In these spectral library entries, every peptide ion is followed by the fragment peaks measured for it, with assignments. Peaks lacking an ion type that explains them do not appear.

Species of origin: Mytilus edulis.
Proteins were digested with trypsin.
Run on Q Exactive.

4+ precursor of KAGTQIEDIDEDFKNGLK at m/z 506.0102
[147.113, 21] y1
[183.112, 12] b2-NH3
[201.123, 100] internal-DI-CO
[217.081, 27] internal-ED-CO
[227.066, 22] internal-ED-H2O
[229.116, 23] internal-DI
[245.076, 62] internal-ED
[257.160, 12] b3
[260.196, 9] y2
[285.155, 9] internal-NGL
[317.217, 18] y3
[340.197, 28] b4-H2O
[342.092, 9] internal-DED-H2O
[358.163, 17] internal-IED
[358.209, 14] b4
[360.103, 31] internal-DED
[414.233, 13] y4-NH3
[431.259, 53] y4
[466.743, 15] y8-H2O++
[468.255, 24] b5-H2O
[469.240, 38] b5-NH3
[475.751, 12] y8++
[486.266, 90] b5
[533.263, 42] y9++
[542.327, 10] y5-NH3
[559.356, 32] y5
[571.357, 15] a6
[582.326, 13] b6-NH3
[589.804, 15] y10++
[599.350, 34] b6
[647.316, 28] y11++
[702.835, 22] y12-H2O++
[706.420, 46] y6
[711.837, 14] y12++
[804.422, 10] y7-NH3
[821.449, 56] y7
[843.423, 9] b8
[932.485, 12] y8-H2O
[950.492, 44] y8
[1047.509, 11] y9-H2O
[1048.486, 16] y9-NH3
[1065.519, 87] y9
[1178.607, 11] y10
[1293.626, 9] y11
Posterior probability: 99%

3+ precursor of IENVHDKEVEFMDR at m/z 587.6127
[175.118, 75] y1
[215.138, 60] a2
[216.097, 9] internal-EN-CO
[225.096, 20] internal-HD-CO
[226.081, 9] internal-EN-H2O
[243.132, 33] b2
[244.091, 20] internal-EN
[253.092, 45] internal-HD
[357.173, 23] b3
[381.184, 14] internal-HDK
[421.183, 23] y3
[568.250, 100] y4
[653.294, 69] y10++
[679.286, 20] y5-H2O
[697.295, 79] y5
[702.831, 15] y11++
[703.330, 16] y11++ 13C
[759.848, 19] y12++
[760.348, 21] y12++ 13C
[796.364, 59] y6
[815.370, 19] y13-H2O++
[824.369, 39] y13++
[925.408, 54] y7
[947.441, 15] b8-H2O
[1053.501, 54] y8
[1168.528, 81] y9
[1305.586, 17] y10
Posterior probability: 99%

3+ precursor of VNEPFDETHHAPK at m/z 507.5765
[110.071, 52] imm(H)
[120.080, 60] imm(F)
[129.102, 67] y1-H2O
[130.087, 21] y1-NH3
[147.112, 39] y1
[186.123, 15] a2
[197.092, 29] b2-NH3
[214.118, 58] b2
[226.154, 30] y2-H2O
[244.165, 100] y2
[315.202, 30] y3
[326.133, 16] b3-NH3
[360.153, 18] internal-PFD
[452.260, 27] y4
[467.722, 20] y8++
[541.257, 26] y9++
[589.313, 13] y5
[589.780, 60] y10++
[645.291, 15] y11-H2O++
[672.359, 13] y6-H2O
[690.362, 15] y6
[819.406, 15] y7
[934.434, 35] y8
Posterior probability: 99%

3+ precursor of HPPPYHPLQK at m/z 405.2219
[84.045, 18] imm(Q-NH3)
[84.081, 39] imm(K-NH3)
[86.097, 27] imm(L/I)
[101.071, 22] imm(Q)
[110.071, 100] imm(H)
[129.102, 31] y1-H2O
[130.086, 15] y1-NH3
[136.075, 12] imm(Y)
[147.112, 16] y1
[235.119, 15] b2
[257.161, 8] y2-H2O
[258.143, 7] y2-NH3
[275.170, 5] y2
[314.160, 4] b3-H2O
[365.176, 4] b6++
[388.253, 4] y3
[441.742, 4] y7++
[455.227, 6] internal-PPPY
[485.309, 16] y4
[490.271, 10] y8++
[495.232, 7] internal-PPYH
[530.292, 9] y9-NH3++
[574.274, 4] b5-H2O
[592.287, 11] b5
[705.368, 4] internal-PPYHPL
[882.476, 7] y7
Posterior probability: 99%